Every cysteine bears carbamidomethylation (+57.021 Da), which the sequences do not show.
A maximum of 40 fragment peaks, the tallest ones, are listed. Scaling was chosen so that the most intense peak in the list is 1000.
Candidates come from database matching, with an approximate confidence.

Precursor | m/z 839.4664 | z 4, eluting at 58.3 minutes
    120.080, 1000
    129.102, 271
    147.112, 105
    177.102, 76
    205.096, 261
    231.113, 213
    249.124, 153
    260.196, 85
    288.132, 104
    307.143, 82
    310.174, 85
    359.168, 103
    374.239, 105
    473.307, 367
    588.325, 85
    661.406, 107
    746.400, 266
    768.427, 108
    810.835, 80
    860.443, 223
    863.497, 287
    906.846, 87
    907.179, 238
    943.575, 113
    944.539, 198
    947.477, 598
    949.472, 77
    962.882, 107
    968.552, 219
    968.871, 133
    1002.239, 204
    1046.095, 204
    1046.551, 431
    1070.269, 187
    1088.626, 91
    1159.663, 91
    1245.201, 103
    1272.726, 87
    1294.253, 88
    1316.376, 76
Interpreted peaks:
120.08 → F immonium
129.10 → y1-H2O
147.11 → y1
177.10 → a2
205.10 → b2
231.11 → internal FT-H2O
249.12 → internal FT
260.20 → y2
374.24 → y3
473.31 → y4
588.33 → y5
746.40 → y7
860.44 → y8
906.85 → y25^3
907.18 → y25^3 isotope
944.54 → y26^3
947.48 → y9
1046.55 → y10
1070.27 → b30^3
1272.73 → y12
1294.25 → y24^2
Proposed sequence: FGFTALMVAAQKGYTRLVKILVSNGTDVNLK - fairly confident, 90%
Elemental formula: C153H252N40O42S; Matched intensity: 68%; Backbone bonds with an ion: 14 of 30; Protein: Fibronectin type 3 and ankyrin repeat domains protein 1 (FANK1, Q8TC84); Measured neutral mass: 3353.836 Da; Residues the ladder does not order: F1-G2, F3-A5, V8-K19, G25-T26

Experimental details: The sample material stems from Homo sapiens. Proteolytic enzyme: trypsin. The method of fragmentation was HCD.